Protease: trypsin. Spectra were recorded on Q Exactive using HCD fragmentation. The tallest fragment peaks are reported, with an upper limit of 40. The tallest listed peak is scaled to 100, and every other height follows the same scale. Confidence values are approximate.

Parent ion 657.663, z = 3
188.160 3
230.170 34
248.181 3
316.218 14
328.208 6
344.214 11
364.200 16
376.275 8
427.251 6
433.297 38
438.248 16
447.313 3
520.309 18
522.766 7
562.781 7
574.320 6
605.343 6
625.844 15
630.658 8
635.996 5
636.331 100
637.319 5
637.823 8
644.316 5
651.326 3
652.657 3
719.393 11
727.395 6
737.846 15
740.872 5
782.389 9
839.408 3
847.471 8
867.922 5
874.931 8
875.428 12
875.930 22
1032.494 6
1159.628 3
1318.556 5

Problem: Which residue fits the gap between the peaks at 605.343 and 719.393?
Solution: The distance between the peaks is 114.050, which fits the residue mass of asparagine (N), 114.043.

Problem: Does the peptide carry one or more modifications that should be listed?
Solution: Yes, the peptide bears a TMT 6/10/11-plex tag on the N-terminus, oxidation on M2 and a TMT 6/10/11-plex tag on K13.

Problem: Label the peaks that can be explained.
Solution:
- y1 +K[TMT6plex], 376.275
- y2 +G, 433.297
- y4 +GD, 605.343
- y5 +N, 719.393
- y6++ +R, 438.248
- y11++, 740.872
- b1 +[TMT6plex]-N, 344.214
- b2-CH4SO, 427.251
- b3-CH4SO, 574.320
- b7-CH4SO, 1032.494
- a1, 316.218
- prec-CH4SO+++, 636.331
- tag ion, 230.170

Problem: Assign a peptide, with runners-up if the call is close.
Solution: [TMT6plex]-NM[Oxidation]FTNQDRNGDGK[TMT6plex]
How sure: very strong, 99%